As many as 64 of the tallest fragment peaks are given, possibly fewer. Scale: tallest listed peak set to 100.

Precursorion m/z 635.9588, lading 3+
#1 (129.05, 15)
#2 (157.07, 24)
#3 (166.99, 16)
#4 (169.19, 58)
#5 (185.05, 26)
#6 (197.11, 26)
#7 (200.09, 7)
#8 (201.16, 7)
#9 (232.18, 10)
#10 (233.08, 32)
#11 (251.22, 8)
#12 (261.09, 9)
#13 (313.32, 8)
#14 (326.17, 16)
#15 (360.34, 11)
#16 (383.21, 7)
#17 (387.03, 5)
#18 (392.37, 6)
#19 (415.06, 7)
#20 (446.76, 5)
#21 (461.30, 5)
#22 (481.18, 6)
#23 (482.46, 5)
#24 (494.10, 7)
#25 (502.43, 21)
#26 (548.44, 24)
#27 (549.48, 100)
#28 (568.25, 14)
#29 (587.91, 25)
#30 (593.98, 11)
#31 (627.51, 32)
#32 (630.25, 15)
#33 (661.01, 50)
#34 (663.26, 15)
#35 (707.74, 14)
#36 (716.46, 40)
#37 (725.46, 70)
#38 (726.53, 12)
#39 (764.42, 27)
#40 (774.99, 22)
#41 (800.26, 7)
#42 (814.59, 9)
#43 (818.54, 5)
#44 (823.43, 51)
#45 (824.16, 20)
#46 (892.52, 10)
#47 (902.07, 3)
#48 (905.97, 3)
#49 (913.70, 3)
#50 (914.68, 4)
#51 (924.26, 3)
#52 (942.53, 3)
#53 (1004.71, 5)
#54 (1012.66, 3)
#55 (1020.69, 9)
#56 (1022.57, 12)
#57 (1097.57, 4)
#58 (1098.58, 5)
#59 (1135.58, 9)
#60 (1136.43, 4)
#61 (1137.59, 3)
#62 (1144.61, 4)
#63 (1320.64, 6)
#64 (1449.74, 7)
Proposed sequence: EMPVEGQDQQTDSTKGR, 99%
Modified residues: none | Monoisotopic mass: 1904.8534 Da | Precursor mass error: +0.6 ppm | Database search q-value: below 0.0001 | Organism: Mus musculus | Measured neutral mass: 1904.855 Da | Residues whose order the peaks leave open: E1-M2, G6-Q7, G16-R17
Ions assigned:
549.48  y15^3
725.46  y13^2
823.43  y15^2
661.01  y12^2
716.46  y13-H2O^2
233.08  a2
764.42  y7
157.07  y1-H2O
548.44  y5
774.99  y14^2
663.26  y6
630.25  p-H2O^3
568.25  y10^2 or b5-H2O
360.34  y3
892.52  y8
232.18  y2
1020.69  y9
1135.58  y10
814.59  y15-H2O^2
261.09  b2
1449.74  y13
1320.64  y12
446.76  y8^2
461.30  y4
1136.43  y10 M+1

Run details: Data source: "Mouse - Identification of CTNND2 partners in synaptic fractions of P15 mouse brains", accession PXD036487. Taxonomy: Mus musculus. Recorded for this sample: strain: Swiss; material: brain synaptic membrane fraction; time: postnatal day 15. The enzyme used for digestion was trypsin. Setup: Orbitrap Fusion, HCD. Expect fragment mass errors of up to 0.5 m/z.